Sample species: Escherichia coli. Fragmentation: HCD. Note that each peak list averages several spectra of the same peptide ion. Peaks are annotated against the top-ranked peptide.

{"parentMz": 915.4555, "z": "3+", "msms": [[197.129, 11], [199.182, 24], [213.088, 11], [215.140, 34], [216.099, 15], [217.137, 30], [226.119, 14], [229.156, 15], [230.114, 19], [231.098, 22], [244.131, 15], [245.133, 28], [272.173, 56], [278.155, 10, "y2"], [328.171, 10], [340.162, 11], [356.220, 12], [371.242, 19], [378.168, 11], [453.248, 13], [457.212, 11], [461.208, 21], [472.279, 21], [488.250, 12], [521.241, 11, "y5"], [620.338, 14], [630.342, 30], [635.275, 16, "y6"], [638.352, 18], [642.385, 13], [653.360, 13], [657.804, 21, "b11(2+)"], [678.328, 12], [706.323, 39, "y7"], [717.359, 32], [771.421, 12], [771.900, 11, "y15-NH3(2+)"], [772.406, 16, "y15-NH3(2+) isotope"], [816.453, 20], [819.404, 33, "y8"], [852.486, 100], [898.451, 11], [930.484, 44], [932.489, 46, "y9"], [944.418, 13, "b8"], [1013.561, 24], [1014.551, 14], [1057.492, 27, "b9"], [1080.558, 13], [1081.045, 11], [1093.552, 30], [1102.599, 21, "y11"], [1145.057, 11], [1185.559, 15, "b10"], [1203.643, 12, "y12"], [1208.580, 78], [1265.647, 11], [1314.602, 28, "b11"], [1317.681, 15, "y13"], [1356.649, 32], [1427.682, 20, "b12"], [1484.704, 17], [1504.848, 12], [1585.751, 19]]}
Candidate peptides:
1. DATDEQRQIQEINTGILIANGADMK: 0.99
Modified residues: none | Formula: C113H190N34O43S | Calculated monoisotopic mass: 2743.3447 Da | Explained intensity: 26% | Bond coverage: 13 of 24